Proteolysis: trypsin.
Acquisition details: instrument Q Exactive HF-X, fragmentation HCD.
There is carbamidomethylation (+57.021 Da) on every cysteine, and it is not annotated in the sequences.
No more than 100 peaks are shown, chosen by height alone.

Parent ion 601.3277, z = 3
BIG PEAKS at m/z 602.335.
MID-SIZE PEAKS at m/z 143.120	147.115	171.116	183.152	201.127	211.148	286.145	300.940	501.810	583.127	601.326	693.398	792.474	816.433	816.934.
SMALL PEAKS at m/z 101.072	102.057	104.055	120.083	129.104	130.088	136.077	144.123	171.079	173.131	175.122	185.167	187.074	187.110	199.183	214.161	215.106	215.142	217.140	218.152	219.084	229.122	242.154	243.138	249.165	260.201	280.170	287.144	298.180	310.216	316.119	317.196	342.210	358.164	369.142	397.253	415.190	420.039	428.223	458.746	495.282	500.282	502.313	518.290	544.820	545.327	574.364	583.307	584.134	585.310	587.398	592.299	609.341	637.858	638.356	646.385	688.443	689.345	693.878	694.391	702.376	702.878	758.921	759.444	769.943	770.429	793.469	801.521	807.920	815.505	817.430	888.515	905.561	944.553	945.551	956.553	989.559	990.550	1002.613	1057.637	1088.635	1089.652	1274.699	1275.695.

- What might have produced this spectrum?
  AVDLEGEVTELKEELK
P(correct): 0.99

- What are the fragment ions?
  147.115: y1
260.201: y2
518.290: y4
646.385: y5
888.515: y7
989.559: y8
495.282: y8++
1088.635: y9
544.820: y9++
609.341: y10++
1274.699: y11
637.858: y11++
702.376: y12++
758.921: y13++
816.433: y14++
171.116: b2
286.145: b3
129.104: y1-H2O
130.088: y1-NH3
500.282: y4-H2O
807.920: y14-NH3++
143.120: a2
601.326: p+++
316.119: int EGE
358.164: int DLE
415.190: int DLEG
102.057: Imm-E
144.123: a2 isotope
638.356: y11++ isotope
702.878: y12++ isotope
816.934: y14++ isotope
817.430: y14++ 2nd isotope
1275.695: y11 isotope

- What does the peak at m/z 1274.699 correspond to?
  It is y11 at m/z 1274.699: the last 11 residues (GEVTELKEELK), charge 1+.

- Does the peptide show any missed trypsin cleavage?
  The sequence shows 1: after K12.